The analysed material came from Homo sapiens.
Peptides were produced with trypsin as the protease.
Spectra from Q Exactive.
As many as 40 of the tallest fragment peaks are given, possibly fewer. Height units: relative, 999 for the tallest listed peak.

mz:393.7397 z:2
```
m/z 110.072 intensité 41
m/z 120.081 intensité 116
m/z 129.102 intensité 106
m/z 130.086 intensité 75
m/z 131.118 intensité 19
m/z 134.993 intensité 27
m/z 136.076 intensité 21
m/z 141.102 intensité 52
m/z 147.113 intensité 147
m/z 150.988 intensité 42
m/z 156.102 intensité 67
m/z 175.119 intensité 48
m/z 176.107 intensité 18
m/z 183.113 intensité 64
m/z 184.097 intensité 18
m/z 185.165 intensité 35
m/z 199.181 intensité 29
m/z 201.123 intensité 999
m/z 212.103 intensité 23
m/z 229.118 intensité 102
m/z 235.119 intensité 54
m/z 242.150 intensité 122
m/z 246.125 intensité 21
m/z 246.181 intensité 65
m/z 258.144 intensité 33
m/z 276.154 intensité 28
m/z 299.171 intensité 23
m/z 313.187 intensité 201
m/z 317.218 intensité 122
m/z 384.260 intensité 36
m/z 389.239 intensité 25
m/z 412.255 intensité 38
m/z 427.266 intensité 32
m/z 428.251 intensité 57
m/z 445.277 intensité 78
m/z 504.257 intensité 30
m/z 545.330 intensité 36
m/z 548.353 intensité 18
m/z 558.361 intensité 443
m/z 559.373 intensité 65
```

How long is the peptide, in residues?
The peptide has 7 residues.

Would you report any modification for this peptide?
No, there is none to report.

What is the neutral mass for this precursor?
The value is 785.465 Da, the product of (m/z − 1.00728) and 2.

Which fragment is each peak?
129.102 [y(1)-H2O+], 130.086 [y(1)-NH3+], 147.113 [y(1)+], 201.123 [a(2)+], 229.118 [b(2)+], 242.150 [LQ internal], 246.181 [y(2)+], 299.171 [QAV internal], 313.187 [LQA internal], 317.218 [y(3)+], 412.255 [LQAV internal], 427.266 [y(4)-H2O+], 428.251 [y(4)-NH3+], 445.277 [y(4)+], 558.361 [y(5)+]

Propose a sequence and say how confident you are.
DILQAVK
Confidence in the match: 99%

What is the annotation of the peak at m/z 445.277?
At m/z 445.277: y(4)+, corresponding to the last 4 residues (QAVK), charge 1+.

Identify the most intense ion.
m/z 201.123 corresponds to a(2)+, i.e. the first 2 residues (DI), charge 1+, minus CO.